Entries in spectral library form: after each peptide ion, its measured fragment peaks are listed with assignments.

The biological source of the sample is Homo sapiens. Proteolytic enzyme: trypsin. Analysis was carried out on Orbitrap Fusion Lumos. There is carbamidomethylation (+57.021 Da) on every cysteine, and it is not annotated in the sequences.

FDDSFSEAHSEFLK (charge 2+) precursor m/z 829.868
146.991:5 147.112:37 [y(1)] 153.820:5 175.119:13 178.220:13
183.075:8 191.119:8 196.724:6 200.102:11 203.066:17 [int DS]
207.113:12 217.097:19 218.149:7 226.082:20 227.103:9
228.133:6 231.060:7 [int DD] 233.166:8 234.124:6 235.108:44 [a(2)]
243.109:69 260.197:17 [y(2)] 262.118:6 263.102:42 [b(2)] 297.155:8
300.085:13 [int DDS-H2O] 304.126:8 318.092:10 [int DDS] 324.167:8 331.141:13
333.178:7 342.177:43 350.206:8 364.150:13 [int FSE] 378.128:45 [b(3)]
396.187:7 407.266:19 [y(3)] 413.213:16 419.158:8 420.141:9
425.180:11 [int SEAH] 437.171:9 447.150:30 [b(4)-H2O] 465.164:23 [b(4)] 480.247:12
501.206:12 [int HSEF] 524.261:8 [y(9)^2] 533.260:10 536.303:15 [y(4)] 566.222:12
567.213:8 584.235:12 623.340:40 [y(5)] 641.308:8 [y(11)^2] 641.810:13
662.310:13 681.248:10 [b(6)-H2O] 688.362:7 698.825:14 [y(12)^2] 701.304:9
756.330:9 [y(13)^2] 756.843:14 760.396:46 [y(6)] 770.311:11 788.320:18
794.405:10 809.366:9 810.380:12 811.383:13 813.392:12
820.400:13 820.886:17 860.444:9 901.403:13 923.466:15
935.379:11 942.479:10 [y(8)-H2O] 960.473:32 [y(8)] 990.368:10 1019.514:67
1030.500:8 [y(9)-NH3] 1036.413:9 [b(9)] 1047.509:100 [y(9)] 1133.554:30 1194.579:38 [y(10)]
1234.465:11 [b(11)-H2O] 1246.626:17 1252.469:15 [b(11)] 1281.617:28 [y(11)] 1317.668:25
1318.691:15 1396.638:16 [y(12)] 1397.630:17 [y(12)+i] 1399.544:12 [b(12)] 1416.734:11
1511.684:10 [y(13)] 1512.639:17 [b(13)]
Assignment confidence: 99%